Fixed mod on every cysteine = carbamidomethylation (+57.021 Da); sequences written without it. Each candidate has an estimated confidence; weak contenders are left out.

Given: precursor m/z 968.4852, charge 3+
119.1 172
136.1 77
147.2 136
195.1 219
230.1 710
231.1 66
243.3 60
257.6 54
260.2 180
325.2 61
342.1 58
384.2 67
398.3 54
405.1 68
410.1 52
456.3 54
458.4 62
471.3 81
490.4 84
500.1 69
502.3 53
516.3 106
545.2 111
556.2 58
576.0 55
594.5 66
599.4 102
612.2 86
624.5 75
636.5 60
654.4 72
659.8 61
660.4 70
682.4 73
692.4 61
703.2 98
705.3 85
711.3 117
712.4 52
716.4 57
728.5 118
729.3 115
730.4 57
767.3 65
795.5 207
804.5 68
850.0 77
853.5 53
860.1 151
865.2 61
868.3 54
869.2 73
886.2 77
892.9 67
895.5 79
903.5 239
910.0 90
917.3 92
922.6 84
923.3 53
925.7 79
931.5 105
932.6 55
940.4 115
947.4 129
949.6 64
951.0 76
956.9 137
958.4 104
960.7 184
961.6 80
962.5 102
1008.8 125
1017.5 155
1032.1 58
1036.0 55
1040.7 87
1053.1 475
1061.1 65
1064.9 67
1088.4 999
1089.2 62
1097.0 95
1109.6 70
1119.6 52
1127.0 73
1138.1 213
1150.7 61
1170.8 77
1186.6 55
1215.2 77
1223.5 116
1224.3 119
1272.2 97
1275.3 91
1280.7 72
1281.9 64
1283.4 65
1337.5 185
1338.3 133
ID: TQLDGNVAALN[Deamidated]AETGETVWKVENSDIK (prob. 80%)
What each peak is: y1+ (147.2); y2+ (260.2); y6+ (705.3); y7+ (804.5); y16++ (903.5); y18++ (1017.5); y19++ (1053.1); y20++ (1088.4); y21++ (1138.1); y23++ (1223.5); y25++ (1337.5); b2+ (230.1); b4+ (458.4); b7+ (728.5); y2-NH3+ (243.3); y18-H2O++ (1008.8); y24-H2O++ (1272.2); b3-H2O+ (325.2); b6-NH3+ (612.2); b7-NH3+ (711.3); b9-NH3+ (853.5); prec-H2O+++ (962.5); b7-NH3+ isotope (712.4)

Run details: The biological source of the sample is Methylorubrum extorquens PA1. Recorded for this sample: strain: PA1; material: bacterial cells. The proteins were cleaved with trypsin. MS instrument: Orbitrap Fusion | fragmentation: HCD. Fragment m/z values are accurate only to about 0.5.